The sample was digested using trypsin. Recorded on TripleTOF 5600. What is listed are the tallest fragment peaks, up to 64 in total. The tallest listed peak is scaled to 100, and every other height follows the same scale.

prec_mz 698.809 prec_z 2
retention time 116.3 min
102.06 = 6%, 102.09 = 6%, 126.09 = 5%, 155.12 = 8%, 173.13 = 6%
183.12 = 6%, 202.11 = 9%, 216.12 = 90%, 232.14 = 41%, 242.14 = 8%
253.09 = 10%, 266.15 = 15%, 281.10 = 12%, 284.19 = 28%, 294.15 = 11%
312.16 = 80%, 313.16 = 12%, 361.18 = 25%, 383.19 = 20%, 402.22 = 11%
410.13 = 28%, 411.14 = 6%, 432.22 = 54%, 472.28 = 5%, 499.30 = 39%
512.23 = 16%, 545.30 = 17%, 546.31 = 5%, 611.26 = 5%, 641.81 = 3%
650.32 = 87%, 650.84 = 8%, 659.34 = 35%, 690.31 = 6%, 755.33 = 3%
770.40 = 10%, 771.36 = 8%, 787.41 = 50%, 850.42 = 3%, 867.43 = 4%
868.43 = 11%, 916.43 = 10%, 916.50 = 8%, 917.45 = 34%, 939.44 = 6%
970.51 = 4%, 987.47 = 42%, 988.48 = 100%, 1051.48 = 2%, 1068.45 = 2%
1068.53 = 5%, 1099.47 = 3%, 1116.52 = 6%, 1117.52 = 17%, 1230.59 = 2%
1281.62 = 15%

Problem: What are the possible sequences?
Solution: {"S[+79.9663]LEAQENLAEGR": "fairly confident, 90%", "S[+79.9663]LEAEQNLAEGR": "doubtful, 5%"}
These differ by one swap of neighbours.

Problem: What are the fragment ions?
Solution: b3-H3PO4 312.16; y4 432.22; y9 987.47; y2 232.14; y6 659.34; b3 410.13; y3 361.18; b4-H3PO4 383.19; y5 545.30; b2 281.10; a2 253.09; y8 916.43; y7-NH3 771.36; y10 1116.52; precursor-NH3++ 690.31; b8-H3PO4 867.43